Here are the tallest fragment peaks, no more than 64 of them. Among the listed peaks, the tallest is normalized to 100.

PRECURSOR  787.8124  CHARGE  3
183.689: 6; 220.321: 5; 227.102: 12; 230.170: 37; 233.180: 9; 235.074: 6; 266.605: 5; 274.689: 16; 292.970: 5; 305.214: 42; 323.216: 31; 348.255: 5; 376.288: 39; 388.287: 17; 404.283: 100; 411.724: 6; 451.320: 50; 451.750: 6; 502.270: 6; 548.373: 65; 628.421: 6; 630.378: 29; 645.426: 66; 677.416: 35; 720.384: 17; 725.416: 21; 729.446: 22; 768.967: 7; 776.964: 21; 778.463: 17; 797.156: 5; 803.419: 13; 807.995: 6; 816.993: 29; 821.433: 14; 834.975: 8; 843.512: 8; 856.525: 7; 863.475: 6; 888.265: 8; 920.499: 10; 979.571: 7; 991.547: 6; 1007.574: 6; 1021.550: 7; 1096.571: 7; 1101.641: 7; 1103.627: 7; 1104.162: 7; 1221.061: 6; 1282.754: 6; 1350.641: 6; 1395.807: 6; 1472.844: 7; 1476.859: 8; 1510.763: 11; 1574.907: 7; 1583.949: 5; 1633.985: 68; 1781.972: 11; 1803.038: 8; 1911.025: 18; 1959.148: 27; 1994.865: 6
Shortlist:
- (+304.21)-VPEVPPK(+304.21)EVTPEK(+304.21) - likely, 70%
- (+304.21)-VPEVPPK(+304.21)EVTEPK(+304.21) - unlikely, 30%
These differ by one swap of neighbours.
Measured neutral mass: 2360.415 Da
Fragment matches (first sequence): 305.214 -> tag ion; 376.288 -> a1; 404.283 -> b1; 451.320 -> y1; 630.378 -> b3; 677.416 -> y3; 729.446 -> b4; 778.463 -> y4; 807.995 -> y9-H2O^2+; 816.993 -> y9^2+; 979.571 -> y12^2+

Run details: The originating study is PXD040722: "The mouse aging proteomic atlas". The sample is from Mus musculus. Cleaved with trypsin. MS used: Orbitrap Fusion Lumos.